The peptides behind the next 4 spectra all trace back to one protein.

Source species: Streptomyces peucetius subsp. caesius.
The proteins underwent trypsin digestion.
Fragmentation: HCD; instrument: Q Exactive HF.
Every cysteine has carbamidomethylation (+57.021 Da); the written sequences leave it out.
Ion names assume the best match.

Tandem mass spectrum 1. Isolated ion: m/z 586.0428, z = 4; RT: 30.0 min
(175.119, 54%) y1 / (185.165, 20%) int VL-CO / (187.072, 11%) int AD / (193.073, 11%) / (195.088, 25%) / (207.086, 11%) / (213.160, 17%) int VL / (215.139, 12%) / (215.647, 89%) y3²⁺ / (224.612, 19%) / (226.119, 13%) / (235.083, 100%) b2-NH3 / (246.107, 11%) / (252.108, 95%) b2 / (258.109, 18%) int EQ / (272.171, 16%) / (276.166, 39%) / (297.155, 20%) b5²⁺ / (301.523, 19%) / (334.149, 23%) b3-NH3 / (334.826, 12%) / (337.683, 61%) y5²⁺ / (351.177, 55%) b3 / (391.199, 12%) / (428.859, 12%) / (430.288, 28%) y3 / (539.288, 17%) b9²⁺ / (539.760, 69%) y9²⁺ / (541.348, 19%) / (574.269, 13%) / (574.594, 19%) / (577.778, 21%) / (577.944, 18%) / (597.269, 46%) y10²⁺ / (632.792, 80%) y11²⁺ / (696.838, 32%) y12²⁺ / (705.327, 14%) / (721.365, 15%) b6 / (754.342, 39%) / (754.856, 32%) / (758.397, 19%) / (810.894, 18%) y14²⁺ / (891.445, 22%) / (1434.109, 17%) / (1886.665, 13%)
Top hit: NHVLEQLDKADSTTDEDVRR
Reliability: 99%

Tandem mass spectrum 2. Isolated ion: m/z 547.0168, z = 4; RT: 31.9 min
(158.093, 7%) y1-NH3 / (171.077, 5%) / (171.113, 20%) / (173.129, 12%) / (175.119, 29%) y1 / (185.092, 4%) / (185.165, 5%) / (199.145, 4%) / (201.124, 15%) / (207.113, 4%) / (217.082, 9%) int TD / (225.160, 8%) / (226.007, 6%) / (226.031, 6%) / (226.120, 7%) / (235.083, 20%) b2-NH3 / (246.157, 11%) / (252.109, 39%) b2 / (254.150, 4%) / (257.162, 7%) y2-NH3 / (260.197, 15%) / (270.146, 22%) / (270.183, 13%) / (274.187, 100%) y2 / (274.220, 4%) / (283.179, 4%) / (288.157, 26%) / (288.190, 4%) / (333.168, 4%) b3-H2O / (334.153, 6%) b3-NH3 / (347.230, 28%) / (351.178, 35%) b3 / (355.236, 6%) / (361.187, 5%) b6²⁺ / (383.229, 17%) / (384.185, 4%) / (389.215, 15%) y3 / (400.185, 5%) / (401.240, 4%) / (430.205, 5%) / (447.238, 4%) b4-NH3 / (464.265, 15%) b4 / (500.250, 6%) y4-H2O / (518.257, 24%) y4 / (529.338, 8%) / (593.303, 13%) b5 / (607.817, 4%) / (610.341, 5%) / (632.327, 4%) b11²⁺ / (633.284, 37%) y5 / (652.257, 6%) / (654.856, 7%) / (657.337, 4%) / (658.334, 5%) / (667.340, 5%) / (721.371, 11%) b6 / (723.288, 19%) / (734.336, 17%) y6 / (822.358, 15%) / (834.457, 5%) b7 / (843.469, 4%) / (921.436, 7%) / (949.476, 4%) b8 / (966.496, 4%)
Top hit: NHVLEQLDKADSTTDEDVR
Reliability: 99%
Probable co-eluting peptide: VAVVACMDAR (2+, m/z 546.27): b2 171.113, y2 246.157, b3 270.183, y5 652.257, y6 723.288, y7 822.358, y8 921.436

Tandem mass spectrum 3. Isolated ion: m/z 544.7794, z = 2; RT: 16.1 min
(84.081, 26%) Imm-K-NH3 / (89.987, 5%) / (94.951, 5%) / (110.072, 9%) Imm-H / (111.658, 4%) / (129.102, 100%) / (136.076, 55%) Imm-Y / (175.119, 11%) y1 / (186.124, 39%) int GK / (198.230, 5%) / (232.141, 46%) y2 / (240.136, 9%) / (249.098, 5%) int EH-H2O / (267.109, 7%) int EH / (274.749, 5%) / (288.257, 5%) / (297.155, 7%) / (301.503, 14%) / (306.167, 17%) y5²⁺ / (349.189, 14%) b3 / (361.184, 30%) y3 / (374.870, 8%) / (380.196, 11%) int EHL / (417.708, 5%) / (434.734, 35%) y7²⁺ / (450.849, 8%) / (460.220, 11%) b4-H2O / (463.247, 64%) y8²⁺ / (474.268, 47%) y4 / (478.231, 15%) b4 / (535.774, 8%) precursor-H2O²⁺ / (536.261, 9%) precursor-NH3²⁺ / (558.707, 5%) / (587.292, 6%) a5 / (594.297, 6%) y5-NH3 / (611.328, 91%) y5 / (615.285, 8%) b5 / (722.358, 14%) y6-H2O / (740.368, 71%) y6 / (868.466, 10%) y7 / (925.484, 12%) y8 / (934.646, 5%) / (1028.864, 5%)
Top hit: YGKEHLEGR
Reliability: 99%

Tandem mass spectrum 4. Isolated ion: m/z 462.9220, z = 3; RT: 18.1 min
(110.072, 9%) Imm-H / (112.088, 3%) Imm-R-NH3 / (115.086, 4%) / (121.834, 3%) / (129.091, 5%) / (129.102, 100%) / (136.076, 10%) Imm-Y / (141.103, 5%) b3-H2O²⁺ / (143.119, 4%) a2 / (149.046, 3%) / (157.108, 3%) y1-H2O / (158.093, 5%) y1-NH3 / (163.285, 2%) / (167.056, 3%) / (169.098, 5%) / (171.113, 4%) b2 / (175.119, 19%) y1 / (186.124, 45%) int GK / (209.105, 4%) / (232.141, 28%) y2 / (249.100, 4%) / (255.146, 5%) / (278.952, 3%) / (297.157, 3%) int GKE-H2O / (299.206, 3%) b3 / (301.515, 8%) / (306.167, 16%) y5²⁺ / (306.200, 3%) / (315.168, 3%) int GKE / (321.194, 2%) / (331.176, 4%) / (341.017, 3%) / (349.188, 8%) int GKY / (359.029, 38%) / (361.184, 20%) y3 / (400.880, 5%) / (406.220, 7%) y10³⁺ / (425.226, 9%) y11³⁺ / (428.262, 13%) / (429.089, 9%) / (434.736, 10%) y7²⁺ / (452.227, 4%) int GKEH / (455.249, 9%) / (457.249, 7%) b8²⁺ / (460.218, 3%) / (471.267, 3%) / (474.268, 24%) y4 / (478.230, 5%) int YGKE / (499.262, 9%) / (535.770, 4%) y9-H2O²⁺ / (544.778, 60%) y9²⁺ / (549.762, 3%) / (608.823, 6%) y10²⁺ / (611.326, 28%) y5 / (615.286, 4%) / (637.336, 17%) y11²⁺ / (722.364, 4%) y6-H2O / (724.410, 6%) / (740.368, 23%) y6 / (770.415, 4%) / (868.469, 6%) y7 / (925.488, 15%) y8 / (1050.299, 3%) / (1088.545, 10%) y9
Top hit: LGKYGKEHLEGR
Reliability: 99%

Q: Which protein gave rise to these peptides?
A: NAD(P)/FAD-dependent oxidoreductase (OGH68_14210, A0ABY6I8F8).

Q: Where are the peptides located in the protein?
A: NHVLEQLDKADSTTDEDVR (143-161), NHVLEQLDKADSTTDEDVRR (143-162), LGKYGKEHLEGR (221-232), YGKEHLEGR (224-232).

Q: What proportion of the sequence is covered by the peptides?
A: Coverage: 32 of 459 residues, 7%.